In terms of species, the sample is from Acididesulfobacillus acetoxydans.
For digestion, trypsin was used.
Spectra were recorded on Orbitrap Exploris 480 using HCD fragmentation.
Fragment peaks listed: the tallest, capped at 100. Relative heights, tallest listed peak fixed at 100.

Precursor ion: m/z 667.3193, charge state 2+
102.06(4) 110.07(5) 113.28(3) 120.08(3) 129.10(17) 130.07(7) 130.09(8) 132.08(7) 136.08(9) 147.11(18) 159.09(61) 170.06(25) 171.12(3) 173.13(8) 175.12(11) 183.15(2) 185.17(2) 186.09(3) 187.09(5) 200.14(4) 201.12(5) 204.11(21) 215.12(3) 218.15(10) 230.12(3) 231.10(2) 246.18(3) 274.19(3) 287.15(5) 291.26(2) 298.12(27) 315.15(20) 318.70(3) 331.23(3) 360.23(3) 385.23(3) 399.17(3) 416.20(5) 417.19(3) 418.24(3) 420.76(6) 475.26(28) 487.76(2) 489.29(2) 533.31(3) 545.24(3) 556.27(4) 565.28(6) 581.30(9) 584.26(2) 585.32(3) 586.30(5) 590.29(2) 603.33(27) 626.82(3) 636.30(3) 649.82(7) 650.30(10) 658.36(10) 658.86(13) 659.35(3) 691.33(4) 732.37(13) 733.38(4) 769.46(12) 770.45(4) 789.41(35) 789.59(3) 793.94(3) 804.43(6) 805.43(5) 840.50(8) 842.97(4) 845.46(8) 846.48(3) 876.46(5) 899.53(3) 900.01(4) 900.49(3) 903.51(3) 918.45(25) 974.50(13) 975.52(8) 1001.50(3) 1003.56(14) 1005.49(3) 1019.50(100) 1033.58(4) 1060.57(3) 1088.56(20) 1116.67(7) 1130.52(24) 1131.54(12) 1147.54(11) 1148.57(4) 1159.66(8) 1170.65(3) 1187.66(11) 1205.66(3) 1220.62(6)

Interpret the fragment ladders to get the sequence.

For the precursor at m/z 667.3193 in charge state 2+, the neutral mass is 1332.624 Da.

y series, C-terminal residue first, counted from water plus a proton (19.018):
y1 175.12: +156.10 = R
y2 274.19: +99.07 = V
y4 418.24: +144.05 = a gap that could be G + S
y5 475.26: +57.02 = G
y6 603.33: +128.07 = Q
y7 789.41: +186.08 = W
y8 918.45: +129.04 = E
y9 1019.50: +101.05 = T
y10 1147.54: +128.04 = Q
Delta mass, final y ion to intact peptide (MH+): 186.09 = W

b series, reading in from the N-terminus, initial value a proton (1.007):
b2 315.15: +314.14 = a gap that could be Q + W
b3 416.20: +101.05 = T
b4 545.24: +129.04 = E

These singly charged ions give only part of the sequence: WQTEWQG[144.05 Da]VR.

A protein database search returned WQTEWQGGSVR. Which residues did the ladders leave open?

- GS: calculated 144.053, observed 144.05
The peptide's calculated mass is 1332.621 Da.

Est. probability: 99%
Ion assignments:
m/z 102.06: imm. E
m/z 159.09: imm. W
m/z 175.12: y1
m/z 186.09: QG internal
m/z 230.12: QT internal
m/z 231.10: TE internal
m/z 274.19: y2
m/z 287.15: a2
m/z 298.12: b2-NH3
m/z 315.15: b2
m/z 399.17: b3-NH3
m/z 416.20: b3
m/z 418.24: y4
m/z 475.26: y5
m/z 545.24: b4
m/z 565.28: y10-H2O(2+)
m/z 585.32: y6-H2O
m/z 586.30: y6-NH3
m/z 603.33: y6
m/z 789.41: y7
m/z 918.45: y8
m/z 1019.50: y9
m/z 1130.52: y10-NH3
m/z 1147.54: y10